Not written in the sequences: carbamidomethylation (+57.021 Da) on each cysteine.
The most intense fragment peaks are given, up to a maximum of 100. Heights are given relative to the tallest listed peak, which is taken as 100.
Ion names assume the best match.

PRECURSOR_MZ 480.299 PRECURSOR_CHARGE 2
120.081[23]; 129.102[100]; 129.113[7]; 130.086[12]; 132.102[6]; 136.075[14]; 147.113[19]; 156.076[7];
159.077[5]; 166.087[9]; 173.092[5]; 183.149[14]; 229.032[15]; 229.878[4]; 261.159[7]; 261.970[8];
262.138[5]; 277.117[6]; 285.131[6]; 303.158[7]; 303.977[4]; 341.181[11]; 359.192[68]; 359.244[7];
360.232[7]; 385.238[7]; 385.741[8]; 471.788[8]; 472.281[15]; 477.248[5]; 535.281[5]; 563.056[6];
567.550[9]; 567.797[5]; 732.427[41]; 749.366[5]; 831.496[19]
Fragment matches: {"imm(F)": 120.081, "y1-H2O": 129.102, "y1-NH3": 130.086, "y1": 147.113, "internal FL": 261.159, "y2": 262.138, "y3-H2O": 341.181, "y3": 359.192, "parent-NH3++": 471.788, "y4": 472.281, "y6": 732.427, "y7": 831.496}
Suggested sequence: KVFLLPDK (confidence 0.99)
Modifications: none | Molecular formula: C47H78N10O11 | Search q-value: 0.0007 | Residues the ladder does not order: F3-L4

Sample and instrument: Organism(s): Homo sapiens. The sample: material: frontal cortex; clinical group: Alzheimer's disease. Proteins were digested with Lys-N. Spectra from Orbitrap Eclipse, fragmentation method HCD.